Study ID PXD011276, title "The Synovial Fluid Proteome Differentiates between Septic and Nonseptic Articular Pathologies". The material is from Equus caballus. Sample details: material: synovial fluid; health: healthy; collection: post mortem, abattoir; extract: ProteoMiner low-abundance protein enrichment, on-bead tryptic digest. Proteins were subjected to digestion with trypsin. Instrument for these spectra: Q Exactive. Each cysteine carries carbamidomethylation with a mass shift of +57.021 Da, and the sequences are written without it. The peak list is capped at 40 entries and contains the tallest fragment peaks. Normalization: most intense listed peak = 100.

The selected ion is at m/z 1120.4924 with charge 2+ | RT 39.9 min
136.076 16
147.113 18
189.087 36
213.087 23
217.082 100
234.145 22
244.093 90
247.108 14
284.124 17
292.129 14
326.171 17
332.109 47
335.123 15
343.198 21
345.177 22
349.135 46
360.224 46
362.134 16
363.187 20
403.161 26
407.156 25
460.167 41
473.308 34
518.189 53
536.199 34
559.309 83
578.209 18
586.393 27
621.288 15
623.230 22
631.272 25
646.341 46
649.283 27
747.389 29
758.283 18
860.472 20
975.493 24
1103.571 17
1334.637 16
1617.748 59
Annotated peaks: 136.076 -> imm(Y), 147.113 -> y1+, 189.087 -> a2+, 213.087 -> int PD, 217.082 -> b2+, 234.145 -> y2+, 244.093 -> int DQ, 284.124 -> int PDA, 292.129 -> int QY, 326.171 -> int PVE, 332.109 -> b3+, 345.177 -> y3-H2O+, 363.187 -> y3+, 407.156 -> int DQY, 460.167 -> b4+, 536.199 -> int EDQY, 559.309 -> y5+, 623.230 -> b5+, 646.341 -> y6+, 747.389 -> y7+, 860.472 -> y8+, 975.493 -> y9+, 1334.637 -> y12+, 1617.748 -> y15+
Call: SEDQYPDATEEDLTSPVESK
Est. probability: 0.99
Modifications: none; Formula: C93H142N22O42; Calculated monoisotopic mass: 2238.9652 Da; Error: +2.3 ppm; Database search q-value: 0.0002; Protein match: Secreted phosphoprotein 1 (SPP1, F7AYC1); Protein positions: 176-195; Precursor neutral mass: 2238.970 Da